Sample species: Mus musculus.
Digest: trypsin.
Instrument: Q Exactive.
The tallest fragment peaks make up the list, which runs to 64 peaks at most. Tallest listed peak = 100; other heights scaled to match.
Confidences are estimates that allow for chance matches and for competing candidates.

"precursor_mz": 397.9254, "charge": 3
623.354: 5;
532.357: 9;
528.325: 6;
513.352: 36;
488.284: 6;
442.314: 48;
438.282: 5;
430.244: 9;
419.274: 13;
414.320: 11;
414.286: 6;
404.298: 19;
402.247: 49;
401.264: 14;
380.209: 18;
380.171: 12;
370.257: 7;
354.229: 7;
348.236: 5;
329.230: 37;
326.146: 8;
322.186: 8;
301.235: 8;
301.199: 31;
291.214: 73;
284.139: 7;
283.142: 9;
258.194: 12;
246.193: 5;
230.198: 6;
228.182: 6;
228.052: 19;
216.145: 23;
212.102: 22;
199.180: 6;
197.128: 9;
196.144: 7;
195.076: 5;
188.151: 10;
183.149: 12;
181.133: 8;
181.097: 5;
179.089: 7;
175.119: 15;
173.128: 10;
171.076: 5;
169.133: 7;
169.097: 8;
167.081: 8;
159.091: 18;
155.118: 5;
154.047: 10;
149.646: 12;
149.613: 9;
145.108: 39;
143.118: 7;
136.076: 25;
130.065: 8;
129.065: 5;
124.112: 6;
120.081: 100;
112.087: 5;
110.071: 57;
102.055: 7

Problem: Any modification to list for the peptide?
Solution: The answer is yes: an iTRAQ 4-plex tag on the N-terminus and an iTRAQ 4-plex tag on K8.

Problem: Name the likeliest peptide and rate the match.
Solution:
  [iTRAQ4plex]-AILAFLQK[iTRAQ4plex] | 0.90

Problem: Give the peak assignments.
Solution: 291.214 (y1 +K[iTRAQ4plex]); 419.274 (y2 +Q); 532.357 (y3 +L); 216.145 (b1 +[iTRAQ4plex]-A); 329.230 (b2 +I); 442.314 (b3 +L); 513.352 (b4 +A); 401.264 (y2-18); 402.247 (y2-17); 188.151 (a1); 301.235 (a2); 414.320 (a3); 120.081 (imm. F); 145.108 (tag ion)

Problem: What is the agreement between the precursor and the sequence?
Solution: m/z calculated: 397.9283. Resulting error: -7.3 ppm.

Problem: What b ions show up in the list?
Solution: b1, b2, b3 and b4.